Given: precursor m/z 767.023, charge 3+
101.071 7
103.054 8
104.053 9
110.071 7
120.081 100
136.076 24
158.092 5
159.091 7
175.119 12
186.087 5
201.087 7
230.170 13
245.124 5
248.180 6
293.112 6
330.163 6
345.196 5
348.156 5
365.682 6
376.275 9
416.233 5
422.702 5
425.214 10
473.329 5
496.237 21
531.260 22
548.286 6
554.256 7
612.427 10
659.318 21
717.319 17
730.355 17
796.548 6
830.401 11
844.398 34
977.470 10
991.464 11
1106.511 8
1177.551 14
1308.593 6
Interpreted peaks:
- y1+ +R, 175.12
- y3+ +YS, 425.21
- y4+ +E, 554.26
- y5+ +Y, 717.32
- y6+ +L, 830.40
- y7+ +F, 977.47
- y8+ +E, 1106.51
- y9+ +A, 1177.55
- y10+ +M, 1308.59
- b1+ +(tmt)-D, 345.20
- b2+ +A, 416.23
- b3+ +D, 531.26
- b4+ +Q, 659.32
- b5+ +A, 730.36
- b6+ +N, 844.40
- b7+ +F, 991.46
- y1-NH3+, 158.09
- y2-NH3+, 245.12
- internal AN, 186.09
- internal AE, 201.09
- internal YE, 293.11
- internal AEF, 348.16
- imm(Q), 101.07
- imm(M), 104.05
- imm(F), 120.08
- imm(Y), 136.08
- tag ion, 230.17
Sequence: (tmt)-DADQANFMAEFLYEYSR - secure
Formula: C100[13C]4H148N23[15N]O33S
Calculated monoisotopic mass: 2298.0466 Da
Intensity explained: 80%
Taxon: Bos taurus
Measured neutral mass: 2298.047 Da

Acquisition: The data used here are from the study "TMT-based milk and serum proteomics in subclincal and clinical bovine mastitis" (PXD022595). The sample material stems from Bos taurus. Recorded for this sample: material: serum. For digestion, trypsin was used. Measured on Q Exactive.